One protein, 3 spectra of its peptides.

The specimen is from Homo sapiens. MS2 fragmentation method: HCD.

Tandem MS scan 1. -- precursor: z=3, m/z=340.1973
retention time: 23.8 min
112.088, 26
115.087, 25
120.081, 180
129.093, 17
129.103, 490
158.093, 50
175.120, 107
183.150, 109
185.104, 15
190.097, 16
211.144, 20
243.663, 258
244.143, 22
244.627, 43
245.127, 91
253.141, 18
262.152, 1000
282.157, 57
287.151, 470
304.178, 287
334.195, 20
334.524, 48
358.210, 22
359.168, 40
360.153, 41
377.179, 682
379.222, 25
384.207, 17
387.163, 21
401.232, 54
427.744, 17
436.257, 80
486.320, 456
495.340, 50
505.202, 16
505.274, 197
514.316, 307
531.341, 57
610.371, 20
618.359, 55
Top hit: FRPLKDSR, secure
Ion assignments: y2 = 262.152, y3 = 377.179, b2-NH3 = 287.151, a4 = 486.320, b4 = 514.316, b2 = 304.178, y4 = 505.274, immonium F = 120.081, int(PL-CO) = 183.150, y1 = 175.120, y2-NH3 = 245.127, y7^2 = 436.257, y5 = 618.359, b3 = 401.232, int(RPLK) = 495.340, y1-NH3 = 158.093, precursor-NH3^3 = 334.524, y4-NH3^2 = 244.627, y3-NH3 = 360.153, y3-H2O = 359.168, immonium R-NH3 = 112.088, b6^2 = 379.222, y6^2 = 358.210, y2-H2O = 244.143, precursor-H2O^3 = 334.195, int(PL) = 211.144, y4^2 = 253.141, y7-NH3^2 = 427.744, b3-NH3 = 384.207

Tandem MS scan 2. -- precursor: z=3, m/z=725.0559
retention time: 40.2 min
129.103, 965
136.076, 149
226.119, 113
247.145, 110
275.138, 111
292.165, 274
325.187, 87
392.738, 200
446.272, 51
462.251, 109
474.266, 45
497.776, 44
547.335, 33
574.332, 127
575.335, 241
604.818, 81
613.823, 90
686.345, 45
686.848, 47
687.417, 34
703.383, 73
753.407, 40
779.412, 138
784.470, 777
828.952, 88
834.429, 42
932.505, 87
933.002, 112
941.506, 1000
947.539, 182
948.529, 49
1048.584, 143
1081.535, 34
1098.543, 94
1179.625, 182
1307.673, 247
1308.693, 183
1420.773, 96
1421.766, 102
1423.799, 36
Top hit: YKPQVHIQMTYPLQGLTR, secure
Ion assignments: y16^2 = 941.506, y7 = 784.470, b2 = 292.165, y11 = 1307.673, int(PQVHI) = 575.335, y7^2 = 392.738, y8 = 947.539, y10 = 1179.625, immonium Y = 136.076, y9 = 1048.584, y13^2 = 779.412, y5 = 574.332, int(PQ) = 226.119, y16-NH3^2 = 933.002, b2-NH3 = 275.138, int(PQVH) = 462.251, y12+i = 1421.766, y12 = 1420.773, b10^2 = 613.823, y14^2 = 828.952, int(PQV) = 325.187, y16-H2O^2 = 932.505, b10-H2O^2 = 604.818, y4 = 446.272, b11-NH3^2 = 686.848, b11-H2O^2 = 686.345, y8^2 = 474.266, b8^2 = 497.776, b6 = 753.407, y6 = 687.417

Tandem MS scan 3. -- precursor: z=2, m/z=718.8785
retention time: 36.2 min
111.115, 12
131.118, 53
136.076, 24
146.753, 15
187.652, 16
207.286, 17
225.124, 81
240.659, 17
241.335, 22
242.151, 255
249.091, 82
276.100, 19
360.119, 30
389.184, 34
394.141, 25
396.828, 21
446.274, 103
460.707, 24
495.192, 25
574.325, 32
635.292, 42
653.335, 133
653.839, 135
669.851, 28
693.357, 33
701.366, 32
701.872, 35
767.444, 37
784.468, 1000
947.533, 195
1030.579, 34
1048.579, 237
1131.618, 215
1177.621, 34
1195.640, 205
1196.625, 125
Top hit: IQM(+15.99)TYPLQGLTR, secure
Ion assignments: y7 = 784.468, b2 = 242.151, y9 = 1048.579, y10-CH4SO = 1131.618, y8 = 947.533, y11-NH3^2 = 653.839, y11-H2O^2 = 653.335, y4 = 446.274, int(M(+15.99)T) = 249.091, b2-NH3 = 225.124, b5-H2O = 635.292, y7-NH3 = 767.444, y9-H2O = 1030.579, b3 = 389.184, y10-H2O = 1177.621, y5 = 574.325, immonium Y = 136.076, int(QM(+15.99)) = 276.100

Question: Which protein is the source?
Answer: Cell adhesion molecule 1 (CADM1, Q9BY67).

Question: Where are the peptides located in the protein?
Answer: FRPLKDSR (89-96), YKPQVHIQMTYPLQGLTR (241-258), IQMTYPLQGLTR (247-258).

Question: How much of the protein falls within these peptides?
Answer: Covered residues: 26/442 (6%).